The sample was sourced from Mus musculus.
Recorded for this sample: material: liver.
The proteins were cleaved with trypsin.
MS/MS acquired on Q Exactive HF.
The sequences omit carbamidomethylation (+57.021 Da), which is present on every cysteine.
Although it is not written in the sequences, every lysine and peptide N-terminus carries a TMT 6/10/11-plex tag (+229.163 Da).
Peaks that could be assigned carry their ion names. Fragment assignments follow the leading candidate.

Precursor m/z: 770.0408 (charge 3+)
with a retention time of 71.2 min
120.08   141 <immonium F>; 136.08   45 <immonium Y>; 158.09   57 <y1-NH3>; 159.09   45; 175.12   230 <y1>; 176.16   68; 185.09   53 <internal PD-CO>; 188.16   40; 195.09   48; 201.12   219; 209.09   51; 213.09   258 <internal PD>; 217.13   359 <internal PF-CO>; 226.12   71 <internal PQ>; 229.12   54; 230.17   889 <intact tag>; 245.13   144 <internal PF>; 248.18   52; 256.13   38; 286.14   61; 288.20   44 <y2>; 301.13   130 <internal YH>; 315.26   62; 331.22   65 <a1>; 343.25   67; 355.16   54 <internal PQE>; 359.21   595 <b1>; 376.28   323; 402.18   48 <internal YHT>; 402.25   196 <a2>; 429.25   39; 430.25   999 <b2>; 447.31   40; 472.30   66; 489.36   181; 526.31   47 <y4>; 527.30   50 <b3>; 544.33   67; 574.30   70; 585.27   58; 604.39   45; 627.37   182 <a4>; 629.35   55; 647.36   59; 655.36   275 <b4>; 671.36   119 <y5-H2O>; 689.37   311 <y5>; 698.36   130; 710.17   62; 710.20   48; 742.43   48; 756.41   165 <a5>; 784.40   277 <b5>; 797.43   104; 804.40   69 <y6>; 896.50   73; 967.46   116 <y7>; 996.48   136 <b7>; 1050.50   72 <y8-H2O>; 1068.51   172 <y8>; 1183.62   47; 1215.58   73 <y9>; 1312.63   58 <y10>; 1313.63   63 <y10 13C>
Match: EAPQEPDPFTYDYHTLR (99%)
Modified residues: only the fixed ones
Calculated mass: 2307.1011 Da
Mass error: -0.2 ppm
Intensity explained: 74%
Cleavages seen: 14 of 16
Taxon: Mus musculus
Termini: one end was not made by the enzyme